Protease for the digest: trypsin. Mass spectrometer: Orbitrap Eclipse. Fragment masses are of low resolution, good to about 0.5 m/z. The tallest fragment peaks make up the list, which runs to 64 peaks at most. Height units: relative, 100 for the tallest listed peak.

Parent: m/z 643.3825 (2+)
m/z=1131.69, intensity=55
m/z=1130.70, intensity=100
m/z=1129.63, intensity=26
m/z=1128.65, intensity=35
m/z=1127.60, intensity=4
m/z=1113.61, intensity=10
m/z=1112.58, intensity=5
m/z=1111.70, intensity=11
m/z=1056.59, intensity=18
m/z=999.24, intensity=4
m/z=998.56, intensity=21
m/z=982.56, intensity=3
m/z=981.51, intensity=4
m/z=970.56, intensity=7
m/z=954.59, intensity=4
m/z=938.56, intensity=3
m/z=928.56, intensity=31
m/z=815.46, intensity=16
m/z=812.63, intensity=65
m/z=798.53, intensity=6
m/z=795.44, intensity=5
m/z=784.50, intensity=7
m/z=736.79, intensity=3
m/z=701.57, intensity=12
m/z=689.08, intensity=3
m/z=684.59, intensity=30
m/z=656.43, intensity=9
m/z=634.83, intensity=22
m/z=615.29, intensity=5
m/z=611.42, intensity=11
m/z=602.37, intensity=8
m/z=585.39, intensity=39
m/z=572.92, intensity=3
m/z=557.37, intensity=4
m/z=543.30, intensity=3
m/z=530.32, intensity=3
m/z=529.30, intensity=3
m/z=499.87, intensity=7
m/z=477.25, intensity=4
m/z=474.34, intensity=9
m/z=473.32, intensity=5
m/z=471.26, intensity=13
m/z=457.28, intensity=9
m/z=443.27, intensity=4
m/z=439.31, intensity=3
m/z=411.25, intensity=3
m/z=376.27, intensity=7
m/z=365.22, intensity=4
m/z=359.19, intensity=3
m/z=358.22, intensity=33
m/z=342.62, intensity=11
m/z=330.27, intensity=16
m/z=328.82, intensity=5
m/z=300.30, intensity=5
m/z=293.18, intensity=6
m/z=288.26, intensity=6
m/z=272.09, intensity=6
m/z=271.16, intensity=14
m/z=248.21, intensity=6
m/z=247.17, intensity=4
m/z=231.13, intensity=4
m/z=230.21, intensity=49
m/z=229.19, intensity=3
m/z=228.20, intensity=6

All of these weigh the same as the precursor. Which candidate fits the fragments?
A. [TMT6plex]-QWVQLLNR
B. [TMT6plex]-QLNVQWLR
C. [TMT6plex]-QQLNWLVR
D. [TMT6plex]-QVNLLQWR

[TMT6plex]-QLNVQWLR, choice B.

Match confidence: 0.99
Identified fragments: b5 = 812.63, b3 = 585.39, b1 = 358.22, y7 = 928.56, b4 = 684.59, b6 = 998.56, a1 = 330.27, y6 = 815.46, y2-NH3 = 271.16, b2 = 471.26, y5 = 701.57, b7 = 1111.70, a4 = 656.43, y3-NH3 = 457.28, y3 = 474.34, y4 = 602.37, a6 = 970.56, a5 = 784.50, y2 = 288.26, y6-NH3 = 798.53, b5-NH3 = 795.44, b7 M+1 = 1112.58, a2 = 443.27, b6-NH3 = 981.51, a3 = 557.37, b1 M+1 = 359.19